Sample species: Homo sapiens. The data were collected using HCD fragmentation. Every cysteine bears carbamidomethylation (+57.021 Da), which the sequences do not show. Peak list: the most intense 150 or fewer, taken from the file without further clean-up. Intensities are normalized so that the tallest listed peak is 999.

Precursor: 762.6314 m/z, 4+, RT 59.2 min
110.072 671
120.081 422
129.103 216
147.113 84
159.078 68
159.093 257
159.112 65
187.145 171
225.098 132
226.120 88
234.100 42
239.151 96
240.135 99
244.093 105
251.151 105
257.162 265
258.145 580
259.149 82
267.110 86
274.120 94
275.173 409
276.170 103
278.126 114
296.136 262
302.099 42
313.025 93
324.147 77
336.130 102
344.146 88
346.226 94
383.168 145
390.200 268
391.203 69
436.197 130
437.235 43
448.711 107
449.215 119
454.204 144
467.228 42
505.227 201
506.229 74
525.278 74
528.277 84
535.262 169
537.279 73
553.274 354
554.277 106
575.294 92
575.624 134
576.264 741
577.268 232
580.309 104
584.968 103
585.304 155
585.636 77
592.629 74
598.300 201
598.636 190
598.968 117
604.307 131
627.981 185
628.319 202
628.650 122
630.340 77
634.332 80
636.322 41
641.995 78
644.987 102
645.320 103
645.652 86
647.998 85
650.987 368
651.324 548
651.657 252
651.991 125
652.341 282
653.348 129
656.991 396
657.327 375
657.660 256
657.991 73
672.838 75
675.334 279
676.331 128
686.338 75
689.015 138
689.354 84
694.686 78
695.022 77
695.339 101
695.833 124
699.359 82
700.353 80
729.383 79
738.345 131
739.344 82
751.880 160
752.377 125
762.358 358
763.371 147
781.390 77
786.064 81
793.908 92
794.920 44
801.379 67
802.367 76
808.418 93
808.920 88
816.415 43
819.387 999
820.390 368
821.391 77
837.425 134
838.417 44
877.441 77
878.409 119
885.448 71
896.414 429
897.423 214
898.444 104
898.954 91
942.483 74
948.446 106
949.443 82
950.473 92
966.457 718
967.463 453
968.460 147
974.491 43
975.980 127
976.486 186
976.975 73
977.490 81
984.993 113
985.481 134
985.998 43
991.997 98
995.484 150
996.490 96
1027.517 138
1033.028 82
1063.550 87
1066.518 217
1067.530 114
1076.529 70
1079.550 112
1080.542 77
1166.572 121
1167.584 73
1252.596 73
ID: TGHSAVVEDVAWHLLHESLFGSVADDQK, 99%
Mods: none
Chemical formula: C135H203N37O44
Monoisotopic mass: 3046.4785 Da
Precursor error: +5.9 ppm
Matched intensity: 68%
Backbone bonds with an ion: 25 of 27
Protein match: Histone-binding protein RBBP7 (RBBP7, Q16576)
Protein's organism: Homo sapiens
Residues the ladder does not order: T1-G2, G21-S22
Peaks accounted for: 819.387 = y8, 576.264 = y5, 966.457 = y9, 110.072 = imm H, 258.145 = y2-17, 967.463 = y9 isotope, 896.414 = b9, 120.081 = imm F, 275.173 = y2, 656.991 = b18^3, 657.327 = b18^3 isotope, 820.390 = y8 isotope, 553.274 = b6, 652.341 = b7, 675.334 = y6, 390.200 = y3, 257.162 = y2-18, 296.136 = b3, 159.093 = imm W, 657.660 = b18^3 2nd isotope, 577.268 = y5 isotope, 1066.518 = b11, 129.103 = y1-18, 897.423 = b9 isotope, 628.319 = b17^3 isotope, 505.227 = y4, 976.486 = b18-18^2 isotope, 627.981 = b17^3, 535.262 = b6-18, 751.880 = b14^2, 585.304 = b16^3 isotope, 995.484 = b10, 968.460 = y9 2nd isotope, 383.168 = b4, 454.204 = b5, 225.098 = int. HS, 436.197 = b5-18, 653.348 = b7 isotope, 676.331 = y6 isotope, 975.980 = b18-18^2, 752.377 = b14^2 isotope, 628.650 = b17^3 2nd isotope, 1166.572 = y11, 878.409 = b9-18, 449.215 = b9^2 isotope, 1067.530 = b11 isotope, 278.126 = b3-18, 984.993 = b18^2, 1079.550 = y10, 448.711 = b9^2, 554.277 = b6 isotope, 948.446 = y9-18, 251.151 = int. HL, 244.093 = int. DQ, 584.968 = b16^3, 695.339 = b13^2, 996.490 = b10 isotope, 808.418 = b15^2, 344.146 = int. VED, 808.920 = b15^2 isotope, 267.110 = int. HE, 147.113 = y1, 949.443 = y9-18 isotope, 259.149 = y2-17 isotope, 634.332 = b7-18, 694.686 = b19^3, 695.022 = b19^3 isotope, 324.147 = int. WH, 821.391 = y8 2nd isotope, 585.636 = b16^3 2nd isotope, 781.390 = b8, 802.367 = y8-17, 525.278 = a6, 506.229 = y4 isotope, 1167.584 = y11 isotope, 1252.596 = b12, 657.991 = b18^3 3rd isotope, 391.203 = y3 isotope, 159.078 = b2, 801.379 = y8-18, 302.099 = int. ADD, 467.228 = int. LHES